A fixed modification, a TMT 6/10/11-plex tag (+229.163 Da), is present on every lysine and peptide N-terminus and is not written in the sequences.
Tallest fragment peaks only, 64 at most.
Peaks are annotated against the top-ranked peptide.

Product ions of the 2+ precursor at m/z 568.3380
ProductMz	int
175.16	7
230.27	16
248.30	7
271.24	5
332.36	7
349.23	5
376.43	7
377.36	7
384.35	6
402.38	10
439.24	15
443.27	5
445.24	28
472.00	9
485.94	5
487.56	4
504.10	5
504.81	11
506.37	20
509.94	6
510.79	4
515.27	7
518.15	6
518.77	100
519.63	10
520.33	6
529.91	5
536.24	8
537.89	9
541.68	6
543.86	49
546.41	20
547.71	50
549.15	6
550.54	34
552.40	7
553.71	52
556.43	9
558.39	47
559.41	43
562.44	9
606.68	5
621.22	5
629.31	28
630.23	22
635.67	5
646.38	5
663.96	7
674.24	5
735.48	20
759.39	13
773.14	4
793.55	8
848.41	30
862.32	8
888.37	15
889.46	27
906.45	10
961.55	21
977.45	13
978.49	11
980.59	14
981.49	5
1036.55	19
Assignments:
y1 175.16
y7 759.39
b2 506.37
b5 735.48
b6 848.41
b7 961.55
y2-NH3 271.24
y3-NH3 384.35
b4-H2O 646.38
a1 349.23
Sequences that fit:
  FEGTALLR 80%
Neutral mass: 1134.661 Da

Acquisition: Protease used: trypsin. Peptides were fragmented with CID and the spectra were recorded on Orbitrap Fusion Lumos. The fragment scans are low resolution (about ±0.5 m/z).